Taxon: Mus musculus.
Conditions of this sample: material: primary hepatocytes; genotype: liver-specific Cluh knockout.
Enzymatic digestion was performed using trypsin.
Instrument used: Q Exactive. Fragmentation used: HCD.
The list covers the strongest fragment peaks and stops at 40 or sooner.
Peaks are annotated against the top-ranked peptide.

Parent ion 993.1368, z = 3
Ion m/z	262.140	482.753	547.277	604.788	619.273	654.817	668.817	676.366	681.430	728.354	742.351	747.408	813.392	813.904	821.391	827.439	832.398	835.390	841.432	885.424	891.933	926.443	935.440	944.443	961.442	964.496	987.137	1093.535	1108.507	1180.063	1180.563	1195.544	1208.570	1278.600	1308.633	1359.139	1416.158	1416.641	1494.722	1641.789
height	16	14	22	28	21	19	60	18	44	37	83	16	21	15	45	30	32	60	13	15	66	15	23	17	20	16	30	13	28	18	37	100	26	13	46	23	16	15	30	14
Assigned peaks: 262.140 = y2; 619.273 = y5; 832.398 = y7; 961.442 = y8; 1108.507 = y9; 1195.544 = y10; 1308.633 = y11; 654.817 = y11 2+; 1494.722 = y12; 1641.789 = y13; 821.391 = y13 2+; 885.424 = y14 2+; 827.439 = b7; 964.496 = b8; 482.753 = b8 2+; 1093.535 = b9; 547.277 = b9 2+; 1208.570 = b10; 604.788 = b10 2+; 668.817 = b11 2+; 742.351 = b12 2+; 835.390 = b13 2+; 891.933 = b14 2+; 935.440 = b15 2+; 1180.063 = b19 2+; 1416.158 = b23 2+; 926.443 = b15-H2O 2+; 987.137 = parent-H2O 3+; 1180.563 = b19 2+ isotope
Top candidate: VSQREQVHEDQFWLSFEGRPMEDK
Reliability: near certain, 99%
Monoisotopic mass: 2976.3825 Da; Precursor mass error: +2.1 ppm; Explained intensity: 80%